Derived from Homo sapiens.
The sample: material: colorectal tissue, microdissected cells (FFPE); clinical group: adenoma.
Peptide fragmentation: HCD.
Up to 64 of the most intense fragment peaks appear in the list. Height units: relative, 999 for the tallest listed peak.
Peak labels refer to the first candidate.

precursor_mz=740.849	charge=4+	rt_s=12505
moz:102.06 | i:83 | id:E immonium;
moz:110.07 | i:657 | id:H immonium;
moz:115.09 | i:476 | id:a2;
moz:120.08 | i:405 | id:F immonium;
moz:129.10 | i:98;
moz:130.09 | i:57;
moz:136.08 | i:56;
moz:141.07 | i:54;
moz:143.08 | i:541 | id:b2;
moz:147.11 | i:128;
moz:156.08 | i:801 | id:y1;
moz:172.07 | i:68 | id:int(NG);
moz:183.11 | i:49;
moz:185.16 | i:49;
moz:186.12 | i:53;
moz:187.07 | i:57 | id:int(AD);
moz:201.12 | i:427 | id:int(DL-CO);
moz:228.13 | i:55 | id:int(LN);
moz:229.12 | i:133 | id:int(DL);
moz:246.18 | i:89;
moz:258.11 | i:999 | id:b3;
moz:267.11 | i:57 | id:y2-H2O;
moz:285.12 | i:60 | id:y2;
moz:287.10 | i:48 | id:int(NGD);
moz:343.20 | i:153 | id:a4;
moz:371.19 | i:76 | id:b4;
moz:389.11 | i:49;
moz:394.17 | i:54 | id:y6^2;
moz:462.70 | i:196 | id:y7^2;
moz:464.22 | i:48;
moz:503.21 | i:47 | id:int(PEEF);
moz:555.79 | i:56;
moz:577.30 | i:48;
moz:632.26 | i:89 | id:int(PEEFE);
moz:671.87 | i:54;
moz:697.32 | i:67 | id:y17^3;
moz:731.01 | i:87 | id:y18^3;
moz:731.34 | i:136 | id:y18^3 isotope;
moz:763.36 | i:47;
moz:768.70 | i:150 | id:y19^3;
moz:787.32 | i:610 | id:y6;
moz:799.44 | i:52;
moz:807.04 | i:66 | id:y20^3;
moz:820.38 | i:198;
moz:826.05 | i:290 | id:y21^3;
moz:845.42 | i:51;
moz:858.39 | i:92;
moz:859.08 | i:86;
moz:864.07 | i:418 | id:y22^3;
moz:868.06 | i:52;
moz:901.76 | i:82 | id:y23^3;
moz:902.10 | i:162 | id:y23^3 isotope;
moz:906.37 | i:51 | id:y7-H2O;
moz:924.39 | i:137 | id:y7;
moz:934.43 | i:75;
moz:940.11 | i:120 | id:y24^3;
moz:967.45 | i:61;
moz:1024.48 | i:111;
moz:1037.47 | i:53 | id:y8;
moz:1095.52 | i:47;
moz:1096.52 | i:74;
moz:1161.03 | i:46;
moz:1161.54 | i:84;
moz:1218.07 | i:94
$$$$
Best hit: AADLNGDLTATREEFTAFLHPEEFEH
Confidence: 99%
Mods: none
Elemental formula: C131H190N34O45
Share of listed intensity explained: 79%
Bonds covered: 13 of 25
Protein match: Reticulocalbin-1 (RCN1, Q15293)
Residues: 177-202
Organism: Homo sapiens
Measured neutral mass: 2959.367 Da